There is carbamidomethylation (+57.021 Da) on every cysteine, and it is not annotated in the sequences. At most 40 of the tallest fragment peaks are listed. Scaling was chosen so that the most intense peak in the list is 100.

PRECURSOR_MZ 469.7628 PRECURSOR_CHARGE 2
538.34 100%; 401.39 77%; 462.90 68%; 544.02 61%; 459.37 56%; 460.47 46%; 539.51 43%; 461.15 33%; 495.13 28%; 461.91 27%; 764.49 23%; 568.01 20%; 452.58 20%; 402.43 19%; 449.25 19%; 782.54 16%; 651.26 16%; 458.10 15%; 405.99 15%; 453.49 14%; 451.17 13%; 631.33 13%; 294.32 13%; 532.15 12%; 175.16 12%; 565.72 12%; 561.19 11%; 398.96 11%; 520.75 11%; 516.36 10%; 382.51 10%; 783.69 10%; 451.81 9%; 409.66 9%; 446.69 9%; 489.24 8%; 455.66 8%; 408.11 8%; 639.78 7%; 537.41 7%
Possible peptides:
* RHEDLLR, 99%
Formula: C39H67N15O12
Explained intensity: 39%
Bonds covered: 5 of 6
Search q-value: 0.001
Measured neutral mass: 937.511 Da
Order not fixed by the main ion series: none
Ions assigned: y(1) +R = 175.16; y(3) +LL = 401.39; y(4) +D = 516.36; y(6) +HE = 782.54; b(2) +RH = 294.32; b(4) +ED = 538.34; b(6) +LL = 764.49; precursor-H2O^2+ = 461.15; y(3) iso1 = 402.43; b(4) iso1 = 539.51; y(6) iso1 = 783.69

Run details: Organism(s): Arabidopsis thaliana. The sample: material: recombinant phototropin2 protein. Digestion protease: trypsin. For these measurements the instrument was LTQ Orbitrap. MS2 resolution: low (0.5 m/z tolerance).